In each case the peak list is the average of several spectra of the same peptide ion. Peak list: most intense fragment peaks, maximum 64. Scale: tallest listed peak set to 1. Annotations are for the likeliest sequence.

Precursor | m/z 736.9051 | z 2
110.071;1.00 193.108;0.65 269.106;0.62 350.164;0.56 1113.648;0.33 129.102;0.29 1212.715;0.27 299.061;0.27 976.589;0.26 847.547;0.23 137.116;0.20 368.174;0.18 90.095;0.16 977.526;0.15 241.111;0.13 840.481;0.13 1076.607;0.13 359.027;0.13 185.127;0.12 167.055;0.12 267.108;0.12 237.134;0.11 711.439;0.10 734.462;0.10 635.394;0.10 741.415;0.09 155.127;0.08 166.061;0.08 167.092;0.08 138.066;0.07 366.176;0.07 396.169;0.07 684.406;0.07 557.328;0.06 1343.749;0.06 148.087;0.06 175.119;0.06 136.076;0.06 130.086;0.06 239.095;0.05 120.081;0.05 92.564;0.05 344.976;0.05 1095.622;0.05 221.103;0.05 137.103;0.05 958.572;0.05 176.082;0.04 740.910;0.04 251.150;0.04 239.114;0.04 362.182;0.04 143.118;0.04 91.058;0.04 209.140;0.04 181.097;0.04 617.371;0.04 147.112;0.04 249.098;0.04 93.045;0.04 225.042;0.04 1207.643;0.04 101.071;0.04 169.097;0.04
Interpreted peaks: 147.112 = y1 +K; 269.106 = b2 +HM; 368.174 = b3 +V; 129.102 = y1-H2O; 130.086 = y1-NH3; 350.164 = b3-H2O; 241.111 = a2; 366.176 = internal-VHE; 110.071 = imm H
Top hit: HMVHELVSNLR[+10.0083]K
Estimated probability: 90%
Runners-up: none close
Modified residues: a heavy SILAC label on R11; Chemical formula: C57[13C]6H107N17[15N]4O17S; Calculated monoisotopic mass: 1471.7957 Da; Protein: Triosephosphate isomerase (tpiA, P0A858); Protein positions: 17-28; Order not fixed by the main ion series: H1-M2, H4-R11

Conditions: Organism of origin: Escherichia coli. Fragmentation technique: HCD.